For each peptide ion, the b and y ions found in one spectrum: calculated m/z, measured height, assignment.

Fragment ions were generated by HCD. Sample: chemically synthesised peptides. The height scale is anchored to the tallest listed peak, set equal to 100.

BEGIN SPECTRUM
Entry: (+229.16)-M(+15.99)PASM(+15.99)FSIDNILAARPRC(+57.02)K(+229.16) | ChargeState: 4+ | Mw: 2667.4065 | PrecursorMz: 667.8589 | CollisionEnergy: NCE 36
m/z	intensité	attribution
376.276	10	y_1+
377.206	35	b_1+
395.234	10	y_4++
400.911	4	y_8+++
438.606	4	y_9+++
476.620	59	y_10+++
508.803	6	y_6++
514.963	8	y_11+++
536.306	16	y_2+
544.321	24	y_7++
545.295	20	b_3+
552.657	12	y_12+++
581.668	14	y_13+++
600.863	73	y_8++
630.691	18	y_14+++
632.328	22	b_4+
657.406	20	y_9++
711.710	2	b_17+++
714.427	59	y_10++
732.392	2	y_17+++
764.743	20	y_18+++
771.940	100	y_11++
779.363	27	b_5+
789.460	10	y_4+
828.482	39	y_12++
871.998	47	y_13++
926.431	8	b_6+
945.533	29	y_14++
1013.463	8	b_7+
1019.050	2	y_15++
1062.566	6	y_16++
1146.611	2	y_18++
1241.574	4	b_9+
END SPECTRUM

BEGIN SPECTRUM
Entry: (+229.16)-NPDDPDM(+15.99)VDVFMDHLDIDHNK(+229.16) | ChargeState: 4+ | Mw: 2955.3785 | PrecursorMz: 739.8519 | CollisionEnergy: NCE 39
m/z	intensité	attribution
314.192	8	y_3++
344.213	31	b_1+
371.706	2	y_4++
376.276	19	y_1+
428.248	3	y_5++
441.266	1	b_2+
485.761	3	y_6++
490.319	29	y_2+
538.603	2	y_11+++
542.303	6	y_7++
556.293	18	b_3+
610.833	22	y_8++
627.378	30	y_3+
668.346	12	y_9++
671.320	100	b_4+
733.867	8	y_10++
742.405	19	y_4+
768.373	2	b_5+
807.401	13	y_11++
855.489	13	y_5+
856.935	6	y_12++
883.399	60	b_6+
914.448	8	y_13++
963.983	2	y_14++
970.516	21	y_6+
1030.435	5	b_7+
1083.600	10	y_7+
1220.658	2	y_8+
1244.530	2	b_9+
1335.685	3	y_9+
END SPECTRUM

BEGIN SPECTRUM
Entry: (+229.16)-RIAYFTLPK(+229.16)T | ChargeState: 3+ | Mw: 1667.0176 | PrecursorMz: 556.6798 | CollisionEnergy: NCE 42
m/z	intensité	attribution
120.066	3	y_1+
193.639	6	b_1++
250.181	1	b_2++
285.700	6	b_3++
287.692	6	y_3++
367.232	10	b_4++
440.766	15	b_5++
468.292	1	y_6++
491.290	15	b_6++
499.355	2	b_2+
547.832	3	b_7++
570.393	6	b_3+
574.376	100	y_3+
687.460	10	y_4+
733.456	13	b_4+
788.508	5	y_5+
880.524	9	b_5+
935.576	3	y_6+
981.572	12	b_6+
1094.656	3	b_7+
END SPECTRUM

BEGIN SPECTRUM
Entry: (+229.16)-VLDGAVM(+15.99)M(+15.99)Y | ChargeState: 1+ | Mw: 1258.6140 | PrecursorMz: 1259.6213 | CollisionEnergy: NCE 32
m/z	intensité	attribution
329.117	4	y_2+
329.239	29	b_1+
442.323	22	b_2+
476.152	6	y_3+
557.350	100	b_3+
614.371	26	b_4+
685.408	91	b_5+
784.477	80	b_6+
931.512	14	b_7+
1078.547	1	b_8+
END SPECTRUM

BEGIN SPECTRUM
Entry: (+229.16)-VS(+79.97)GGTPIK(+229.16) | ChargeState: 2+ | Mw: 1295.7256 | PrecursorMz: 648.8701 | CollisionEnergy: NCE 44
m/z	intensité	attribution
329.239	46	b_1+
376.276	100	y_1+
489.360	10	y_2+
586.413	94	y_3+
687.460	8	y_4+
744.482	4	y_5+
801.503	11	y_6+
END SPECTRUM

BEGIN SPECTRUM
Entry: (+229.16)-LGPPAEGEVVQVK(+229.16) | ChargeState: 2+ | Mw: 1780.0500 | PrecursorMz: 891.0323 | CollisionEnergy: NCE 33
m/z	intensité	attribution
343.254	100	b_1+
376.276	82	y_1+
400.276	87	b_2+
475.344	38	y_2+
497.328	13	b_3+
603.403	44	y_3+
642.872	5	y_10++
665.418	12	b_5+
691.398	48	y_11++
702.471	27	y_4+
719.909	7	y_12++
794.461	22	b_6+
801.540	14	y_5+
851.482	5	b_7+
930.582	4	y_6+
980.525	18	b_8+
987.604	23	y_7+
1079.593	14	b_9+
1116.646	8	y_8+
1178.662	13	b_10+
1187.683	4	y_9+
1284.736	12	y_10+
1306.720	11	b_11+
1381.789	13	y_11+
1405.789	8	b_12+
1438.810	20	y_12+
END SPECTRUM

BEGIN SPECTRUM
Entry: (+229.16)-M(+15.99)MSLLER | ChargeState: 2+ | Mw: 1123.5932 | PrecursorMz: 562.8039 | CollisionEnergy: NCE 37
m/z	intensité	attribution
175.119	100	y_1+
304.162	4	y_2+
377.206	4	b_1+
417.246	2	y_3+
595.278	5	b_3+
617.362	9	y_5+
708.362	8	b_4+
748.402	11	y_6+
821.446	3	b_5+
950.489	1	b_6+
END SPECTRUM

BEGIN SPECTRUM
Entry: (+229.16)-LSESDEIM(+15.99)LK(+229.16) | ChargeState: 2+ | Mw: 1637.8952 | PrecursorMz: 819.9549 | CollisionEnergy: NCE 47
m/z	intensité	attribution
343.254	78	b_1+
376.276	65	y_1+
430.286	61	b_2+
489.360	29	y_2+
559.329	35	b_3+
646.361	12	b_4+
761.388	100	b_5+
890.430	50	b_6+
1003.515	8	b_7+
END SPECTRUM

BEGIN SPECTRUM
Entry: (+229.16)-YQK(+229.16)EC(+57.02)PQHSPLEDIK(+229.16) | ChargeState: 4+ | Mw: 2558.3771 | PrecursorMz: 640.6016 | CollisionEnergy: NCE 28
m/z	intensité	attribution
376.276	39	y_1+
439.779	4	b_3++
472.287	63	y_6++
489.360	33	y_2+
504.300	11	b_4++
510.603	35	b_8+++
515.803	15	y_7++
539.613	100	b_9+++
571.964	15	b_10+++
584.315	35	b_5++
604.387	35	y_3+
609.659	20	b_11+++
632.842	4	b_6++
652.673	17	b_12+++
691.016	20	b_13+++
696.871	85	b_7++
728.710	2	b_14+++
733.429	39	y_4+
765.400	35	b_8++
808.916	46	b_9++
846.513	11	y_5+
943.566	41	y_6+
1030.598	6	y_7+
END SPECTRUM

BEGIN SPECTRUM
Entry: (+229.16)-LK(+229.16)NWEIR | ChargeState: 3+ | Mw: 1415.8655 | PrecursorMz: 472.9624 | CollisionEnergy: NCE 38
m/z	intensité	attribution
175.119	72	y_1+
288.203	100	y_2+
343.254	9	b_1+
350.760	8	b_2++
407.781	33	b_3++
417.246	3	y_3+
500.821	34	b_4++
537.817	9	y_6++
565.342	74	b_5++
603.325	4	y_4+
621.884	10	b_6++
717.368	3	y_5+
814.555	1	b_3+
END SPECTRUM